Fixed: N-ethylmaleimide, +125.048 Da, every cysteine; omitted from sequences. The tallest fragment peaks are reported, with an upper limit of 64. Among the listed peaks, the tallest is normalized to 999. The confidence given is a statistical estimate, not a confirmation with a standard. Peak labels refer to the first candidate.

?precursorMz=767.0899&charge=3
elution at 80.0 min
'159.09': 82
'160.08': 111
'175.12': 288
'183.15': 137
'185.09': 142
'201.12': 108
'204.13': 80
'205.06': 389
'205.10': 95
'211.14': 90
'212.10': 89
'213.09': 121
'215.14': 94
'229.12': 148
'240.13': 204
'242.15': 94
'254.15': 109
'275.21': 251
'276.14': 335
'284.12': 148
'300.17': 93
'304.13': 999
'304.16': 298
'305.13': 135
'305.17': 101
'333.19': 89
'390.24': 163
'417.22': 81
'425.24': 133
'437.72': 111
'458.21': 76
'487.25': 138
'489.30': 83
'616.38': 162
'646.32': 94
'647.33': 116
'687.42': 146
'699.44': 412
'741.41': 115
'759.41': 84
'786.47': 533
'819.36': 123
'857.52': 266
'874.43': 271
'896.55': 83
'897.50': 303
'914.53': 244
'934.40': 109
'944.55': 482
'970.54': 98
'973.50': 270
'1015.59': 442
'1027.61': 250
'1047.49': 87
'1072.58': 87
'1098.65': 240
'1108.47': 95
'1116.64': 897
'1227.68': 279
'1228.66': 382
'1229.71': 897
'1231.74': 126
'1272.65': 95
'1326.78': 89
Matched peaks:
y2	275.21
y3	390.24
y4	489.30
y6	699.44
y7	786.47
y8	914.53
y9	1027.61
y10	1098.65
y11	1227.68
b6	646.32
b7	759.41
b8	874.43
b8 2+	437.72
b9	973.50
b9 2+	487.25
b12	1272.65
y8-NH3	897.50
b4-H2O	458.21
a2	205.10
internal PLVD	425.24
Shortlist:
1. MTKDGLLDVVEALQSPLVDKK	very high, 99%
PTMs: none
Calculated mass: 2298.2505 Da
Backbone bonds with an ion: 13 of 20
Protein: Acyl-coenzyme A thioesterase 2, mitochondrial (Acot2, O55171)
Protein positions: 325-345
Protein's organism: Rattus norvegicus
Observed mass: 2298.248 Da
Residues whose order the peaks leave open: M1-L6, P16-L17

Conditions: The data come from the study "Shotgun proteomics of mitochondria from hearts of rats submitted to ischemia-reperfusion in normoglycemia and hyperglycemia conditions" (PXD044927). Sample from Rattus norvegicus. The sample: material: cardiac mitochondria; treatment: ex vivo ischemia-reperfusion; medium: hyperglycemic Krebs-Henseleit buffer. For digestion, trypsin was used. Tandem mass spectra were obtained on Q Exactive HF.